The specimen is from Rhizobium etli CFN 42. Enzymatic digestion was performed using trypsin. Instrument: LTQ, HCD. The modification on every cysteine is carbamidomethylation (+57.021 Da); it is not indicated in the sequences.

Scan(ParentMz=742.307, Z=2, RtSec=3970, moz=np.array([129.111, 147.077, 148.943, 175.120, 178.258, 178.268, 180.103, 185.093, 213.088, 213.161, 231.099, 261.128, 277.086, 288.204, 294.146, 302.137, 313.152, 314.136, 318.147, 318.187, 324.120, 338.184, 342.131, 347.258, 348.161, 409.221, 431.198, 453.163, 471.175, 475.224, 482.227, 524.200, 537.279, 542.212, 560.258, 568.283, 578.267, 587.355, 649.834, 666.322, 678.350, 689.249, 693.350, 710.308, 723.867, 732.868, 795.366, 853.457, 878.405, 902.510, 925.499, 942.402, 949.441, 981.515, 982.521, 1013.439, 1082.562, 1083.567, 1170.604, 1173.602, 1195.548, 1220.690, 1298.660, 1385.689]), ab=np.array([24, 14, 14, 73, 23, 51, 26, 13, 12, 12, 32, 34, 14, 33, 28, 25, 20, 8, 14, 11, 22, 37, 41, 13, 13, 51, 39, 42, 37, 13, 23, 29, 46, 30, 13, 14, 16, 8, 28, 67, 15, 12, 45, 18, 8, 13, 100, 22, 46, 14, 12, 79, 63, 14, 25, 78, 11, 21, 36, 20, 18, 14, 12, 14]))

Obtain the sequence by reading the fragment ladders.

Since the precursor at m/z 742.307 has charge 2+, its neutral mass is 1482.599 Da.

y series, read from the C-terminus, starting from water plus a proton (19.018):
y1 175.120: +156.102 = R
y2 338.184: +163.064 = Y
y3 409.221: +71.037 = A
y4 537.279: +128.058 = Q
y5 666.322: +129.043 = E
y6 795.366: +129.044 = E
y7 942.402: +147.036 = M(+15.99)
y8 1013.439: +71.037 = A
Delta (MH+ - last y): 470.17 = residues left unassigned

Starting from a proton (1.007), the b series reads from the N-terminus:
b? 342.131: +341.124 = residues left unassigned
b? 471.175: +129.044 = E
b? 542.212: +71.037 = A
b? 689.249: +147.037 = M(+15.99)

The steps fix <gap 341.124>EAM(+15.99)EEQAYR, where a mass stands for residues that they leave open.

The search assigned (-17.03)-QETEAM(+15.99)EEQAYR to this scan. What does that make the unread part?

(-17.03)-QET accounts for the 341.124 gap (calc. 341.122).
The whole peptide comes to 1482.593 Da, against 1482.599 measured.

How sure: 99%
What each peak is: 175.12: y1+, 213.09: a2+, 231.10: internal ET, 277.09: internal M(+15.99)E, 302.14: internal TEA, 314.14: a3+, 324.12: b3-H2O+, 338.18: y2+, 342.13: b3+, 409.22: y3+, 453.16: b4-H2O+, 471.18: b4+, 524.20: b5-H2O+, 537.28: y4+, 542.21: b5+, 666.32: y5+, 689.25: b6+, 710.31: parent-CH4SO++, 795.37: y6+, 878.41: y7-CH4SO+, 942.40: y7+, 949.44: y8-CH4SO+, 1013.44: y8+